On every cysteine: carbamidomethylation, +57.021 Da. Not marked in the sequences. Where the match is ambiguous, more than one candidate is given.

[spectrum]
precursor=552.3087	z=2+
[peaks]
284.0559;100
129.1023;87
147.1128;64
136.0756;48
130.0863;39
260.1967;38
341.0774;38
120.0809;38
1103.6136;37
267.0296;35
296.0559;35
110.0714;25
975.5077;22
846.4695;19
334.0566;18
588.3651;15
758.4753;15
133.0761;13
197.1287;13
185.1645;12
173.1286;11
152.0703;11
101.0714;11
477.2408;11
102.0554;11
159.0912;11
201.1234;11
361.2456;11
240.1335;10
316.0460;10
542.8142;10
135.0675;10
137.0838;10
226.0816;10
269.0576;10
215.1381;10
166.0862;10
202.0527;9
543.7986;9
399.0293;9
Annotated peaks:
- y1, 147.11
- y2, 260.20
- y7, 846.47
- y8, 975.51
- y1-H2O, 129.10
- y1-NH3, 130.09
- b2-H2O, 240.13
- parent-NH3²⁺, 543.80
- parent, 1103.61
- imm. E, 102.06
- imm. W, 159.09
Candidates:
#1 KEGTWIELK: very strong
Mods: none
Theoretical neutral mass: 1102.6023 Da
Cleavages seen: 4 of 8
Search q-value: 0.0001
Taxon: Danio rerio
Neutral mass: 1102.603 Da
Residues whose order the peaks leave open: G3-E7

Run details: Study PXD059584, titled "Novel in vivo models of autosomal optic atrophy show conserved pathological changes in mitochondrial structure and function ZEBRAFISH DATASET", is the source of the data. Sample origin: Danio rerio. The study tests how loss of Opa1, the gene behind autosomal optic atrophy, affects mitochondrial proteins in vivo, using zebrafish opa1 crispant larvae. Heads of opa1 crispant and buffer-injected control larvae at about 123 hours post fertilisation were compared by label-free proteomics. The protease here was trypsin. Acquisition was done on Q Exactive. Fragments with a clear isotope pattern were recalculated as singly charged ions.